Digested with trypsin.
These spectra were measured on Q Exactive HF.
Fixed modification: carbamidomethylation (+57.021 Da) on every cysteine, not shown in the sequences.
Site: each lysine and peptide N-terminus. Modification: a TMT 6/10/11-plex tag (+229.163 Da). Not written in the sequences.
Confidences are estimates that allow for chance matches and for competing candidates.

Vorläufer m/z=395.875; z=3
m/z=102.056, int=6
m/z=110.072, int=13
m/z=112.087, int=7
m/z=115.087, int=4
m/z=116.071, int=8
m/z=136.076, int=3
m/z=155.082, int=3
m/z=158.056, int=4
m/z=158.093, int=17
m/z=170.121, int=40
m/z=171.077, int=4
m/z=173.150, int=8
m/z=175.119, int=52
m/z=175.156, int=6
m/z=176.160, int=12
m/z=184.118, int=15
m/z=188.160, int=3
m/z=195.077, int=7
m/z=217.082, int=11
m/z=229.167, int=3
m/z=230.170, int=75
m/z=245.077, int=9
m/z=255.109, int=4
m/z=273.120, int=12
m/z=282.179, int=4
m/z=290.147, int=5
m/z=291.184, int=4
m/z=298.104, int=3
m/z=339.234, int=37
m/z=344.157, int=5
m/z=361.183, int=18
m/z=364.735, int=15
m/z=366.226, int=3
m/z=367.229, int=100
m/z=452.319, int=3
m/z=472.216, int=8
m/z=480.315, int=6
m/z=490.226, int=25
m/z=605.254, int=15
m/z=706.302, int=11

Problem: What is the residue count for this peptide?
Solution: Peptide length = 8 residues.

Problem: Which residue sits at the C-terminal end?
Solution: Arginine, R.

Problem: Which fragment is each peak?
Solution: 175.119 y1, 290.147 y2, 361.183 y3, 490.226 y4, 605.254 y5, 706.302 y6, 367.229 b1, 184.118 b1^2, 480.315 b2, 291.184 b3^2, 158.093 y1-17, 273.120 y2-17, 344.157 y3-17, 472.216 y4-18, 282.179 b3-18^2, 339.234 a1, 452.319 a2, 217.082 internal TD, 245.077 internal DE, 102.056 imm E, 110.072 imm H, 112.087 imm R-17, 230.170 cleaved tag

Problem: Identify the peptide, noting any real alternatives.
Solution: HITDEADR
Confidence: high, 99%
Other contenders: none